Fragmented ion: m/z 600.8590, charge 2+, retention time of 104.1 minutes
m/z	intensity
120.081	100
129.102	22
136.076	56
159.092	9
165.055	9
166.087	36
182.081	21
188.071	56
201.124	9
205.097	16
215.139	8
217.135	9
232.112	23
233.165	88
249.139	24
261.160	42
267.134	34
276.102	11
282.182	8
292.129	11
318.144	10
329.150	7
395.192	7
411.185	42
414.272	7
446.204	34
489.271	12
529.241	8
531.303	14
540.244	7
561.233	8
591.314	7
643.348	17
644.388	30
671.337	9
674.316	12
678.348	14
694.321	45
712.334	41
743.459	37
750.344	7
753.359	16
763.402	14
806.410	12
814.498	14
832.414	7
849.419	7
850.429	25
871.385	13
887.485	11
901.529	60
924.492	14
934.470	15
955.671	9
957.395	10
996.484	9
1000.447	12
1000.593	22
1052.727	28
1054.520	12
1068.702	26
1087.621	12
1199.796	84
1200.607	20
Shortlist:
  ISVSAVIVRAW: 99%
Explained intensity: 16%
Cleavages seen: 8 of 10
Species: Homo sapiens
Order not shown by the fragments: V8-A10
Peak labels:
120.081	100	unassigned
129.102	22	unassigned
136.076	56	unassigned
159.092	9	W immonium
165.055	9	unassigned
166.087	36	unassigned
182.081	21	unassigned
188.071	56	unassigned
201.124	9	b2
205.097	16	y1
215.139	8	unassigned
217.135	9	unassigned
232.112	23	unassigned
233.165	88	unassigned
249.139	24	unassigned
261.160	42	unassigned
267.134	34	unassigned
276.102	11	unassigned
282.182	8	b3-18
292.129	11	unassigned
318.144	10	unassigned
329.150	7	unassigned
395.192	7	unassigned
411.185	42	unassigned
414.272	7	unassigned
446.204	34	unassigned
489.271	12	unassigned
529.241	8	unassigned
531.303	14	y4
540.244	7	unassigned
561.233	8	unassigned
591.314	7	unassigned
643.348	17	unassigned
644.388	30	y5
671.337	9	unassigned
674.316	12	unassigned
678.348	14	unassigned
694.321	45	unassigned
712.334	41	unassigned
743.459	37	y6
750.344	7	unassigned
753.359	16	unassigned
763.402	14	unassigned
806.410	12	unassigned
814.498	14	y7
832.414	7	unassigned
849.419	7	unassigned
850.429	25	unassigned
871.385	13	unassigned
887.485	11	unassigned
901.529	60	y8
924.492	14	unassigned
934.470	15	unassigned
955.671	9	unassigned
957.395	10	unassigned
996.484	9	unassigned
1000.447	12	unassigned
1000.593	22	y9
1052.727	28	unassigned
1054.520	12	unassigned
1068.702	26	unassigned
1087.621	12	y10
1199.796	84	unassigned
1200.607	20	unassigned
Probably co-isolated: IFIDPGYQTF (2+), giving 166.087 is y1, 261.160 is b2, 267.134 is y2, 395.192 is y3, 489.271 is b4, 643.348 is b6, 712.334 is y6, 806.410 is b7, 934.470 is b8

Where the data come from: Organism: Homo sapiens. Sample details: material: primary tumor tissue (colon); clinical group: colorectal adenocarcinoma; extract: HLA class I peptides (W6/32 immunoprecipitation). Take into account that no protease digestion was applied to these peptides. Spectra from Orbitrap Ascend.